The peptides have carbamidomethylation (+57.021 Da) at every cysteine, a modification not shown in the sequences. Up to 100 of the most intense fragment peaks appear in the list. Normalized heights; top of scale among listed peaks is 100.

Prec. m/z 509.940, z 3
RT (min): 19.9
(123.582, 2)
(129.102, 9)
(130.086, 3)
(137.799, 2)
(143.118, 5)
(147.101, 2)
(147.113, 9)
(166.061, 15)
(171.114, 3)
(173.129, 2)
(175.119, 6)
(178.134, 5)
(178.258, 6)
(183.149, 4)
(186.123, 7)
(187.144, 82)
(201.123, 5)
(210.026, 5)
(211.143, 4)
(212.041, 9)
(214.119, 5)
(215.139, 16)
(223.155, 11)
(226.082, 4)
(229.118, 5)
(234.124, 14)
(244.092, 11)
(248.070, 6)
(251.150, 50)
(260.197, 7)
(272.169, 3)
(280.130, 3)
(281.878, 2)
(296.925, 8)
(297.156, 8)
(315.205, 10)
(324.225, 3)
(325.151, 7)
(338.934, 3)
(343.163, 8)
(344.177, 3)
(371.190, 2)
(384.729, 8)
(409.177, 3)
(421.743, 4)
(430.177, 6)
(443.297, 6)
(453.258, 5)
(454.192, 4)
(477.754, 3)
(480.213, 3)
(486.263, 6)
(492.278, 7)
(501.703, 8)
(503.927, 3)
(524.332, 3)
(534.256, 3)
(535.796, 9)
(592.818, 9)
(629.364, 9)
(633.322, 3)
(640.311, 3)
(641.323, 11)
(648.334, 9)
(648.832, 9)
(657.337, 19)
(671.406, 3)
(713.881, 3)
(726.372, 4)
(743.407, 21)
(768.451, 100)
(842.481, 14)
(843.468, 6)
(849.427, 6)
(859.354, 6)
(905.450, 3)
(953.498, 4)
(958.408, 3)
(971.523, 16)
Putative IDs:
1. TLENVEVNGEKPAK, probability 0.99
Matched intensity: 41%; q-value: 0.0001; Protein match: Peptidyl-prolyl cis-trans isomerase D (Ppid, Q9CR16); Residues: 161-174; Taxon: Mus musculus; Neutral mass: 1526.798 Da; Stretches of unproven order: G9-E10, P12-A13
Ion assignments:
147.113	y1 +K
315.205	y3 +PA
443.297	y4 +K
629.364	y6 +GE
743.407	y7 +N
842.481	y8 +V
421.743	y8^2
971.523	y9 +E
486.263	y9^2
535.796	y10^2 +V
592.818	y11^2 +N
657.337	y12^2 +E
713.881	y13^2 +L
215.139	b2 +TL
344.177	b3 +E
129.102	y1-H2O
130.086	y1-NH3
201.123	y2-NH3
726.372	y7-NH3
953.498	y9-H2O
477.754	y9-NH3^2
648.334	y12-H2O^2
648.832	y12-NH3^2
187.144	a2
325.151	internal ENV-H2O
343.163	internal ENV

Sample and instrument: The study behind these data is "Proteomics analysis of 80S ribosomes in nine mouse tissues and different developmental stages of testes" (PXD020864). Taxonomy: Mus musculus. Conditions of this sample: material: brain; time: adult; extract: 80S ribosome (monosome) proteins. Peptides were generated by digestion with trypsin. Instrument and fragmentation method: Orbitrap Fusion Lumos, HCD.